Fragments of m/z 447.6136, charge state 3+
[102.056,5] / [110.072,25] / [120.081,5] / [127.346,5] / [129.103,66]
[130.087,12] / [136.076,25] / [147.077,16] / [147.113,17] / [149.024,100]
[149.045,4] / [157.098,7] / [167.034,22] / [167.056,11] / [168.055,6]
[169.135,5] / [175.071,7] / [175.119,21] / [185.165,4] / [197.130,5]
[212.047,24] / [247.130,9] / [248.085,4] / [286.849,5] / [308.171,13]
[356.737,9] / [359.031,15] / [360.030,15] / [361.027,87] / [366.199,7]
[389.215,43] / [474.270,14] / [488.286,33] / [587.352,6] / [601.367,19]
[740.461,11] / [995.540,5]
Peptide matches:
1. SSKKPVILVGGGAK, fairly confident
Mods: none | Cleavages seen: 5 of 13 | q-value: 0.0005 | Source protein: 3D-(3,5/4)-trihydroxycyclohexane-1,2-dione hydrolase (iolD, P42415) | Residues: 229-242 | Species: Bacillus subtilis | Neutral mass: 1339.819 Da | Residues whose order the peaks leave open: K3-I7, G10-A13
Matched peaks: 147.11 [y1+ +K], 389.22 [y5+], 488.29 [y6+ +V], 601.37 [y7+ +L], 175.07 [b2+ +SS], 740.46 [b7+], 129.10 [y1-H2O+], 130.09 [y1-NH3+], 147.08 [a2+]

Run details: This one is from Bacillus subtilis subsp. subtilis str. 168. Sample conditions: strain: 168. The protein sample was treated with trypsin for digestion. Measured on Q Exactive.